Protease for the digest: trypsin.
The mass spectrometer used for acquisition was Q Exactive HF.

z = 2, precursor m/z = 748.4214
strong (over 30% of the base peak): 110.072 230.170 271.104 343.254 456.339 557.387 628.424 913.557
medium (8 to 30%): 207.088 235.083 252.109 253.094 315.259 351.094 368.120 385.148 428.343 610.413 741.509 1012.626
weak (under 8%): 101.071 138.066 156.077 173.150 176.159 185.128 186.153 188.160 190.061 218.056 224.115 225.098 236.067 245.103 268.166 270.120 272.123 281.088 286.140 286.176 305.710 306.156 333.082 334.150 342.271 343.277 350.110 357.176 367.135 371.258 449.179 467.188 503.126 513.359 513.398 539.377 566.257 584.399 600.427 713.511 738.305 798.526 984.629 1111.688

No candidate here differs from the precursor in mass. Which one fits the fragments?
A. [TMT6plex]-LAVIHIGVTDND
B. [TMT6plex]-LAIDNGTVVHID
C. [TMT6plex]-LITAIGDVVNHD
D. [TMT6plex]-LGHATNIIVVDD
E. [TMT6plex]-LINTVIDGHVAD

The peptide is [TMT6plex]-LITAIGDVVNHD (C). The matched b and y ions number 2 for A, 1 for B, 11 for C, 1 for D and 2 for E.

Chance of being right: 99%
Assigned peaks: {"110.072": "imm. H", "185.128": "int(AI)", "224.115": "int(NH-28)", "230.170": "cleaved tag", "252.109": "int(NH)", "253.094": "y2-18", "268.166": "int(ITA-18)", "271.104": "y2", "272.123": "int(GDV)", "286.140": "int(IGD)", "286.176": "int(ITA)", "315.259": "a1", "343.254": "b1", "357.176": "int(AIGD)", "367.135": "y3-18", "368.120": "y3-17", "385.148": "y3", "428.343": "a2", "456.339": "b2", "467.188": "y4-17", "539.377": "b3-18", "557.387": "b3", "566.257": "y5-17", "600.427": "a4", "610.413": "b4-18", "628.424": "b4", "713.511": "a5", "738.305": "y7-17", "741.509": "b5", "798.526": "b6", "913.557": "b7", "984.629": "a8", "1012.626": "b8", "1111.688": "b9"}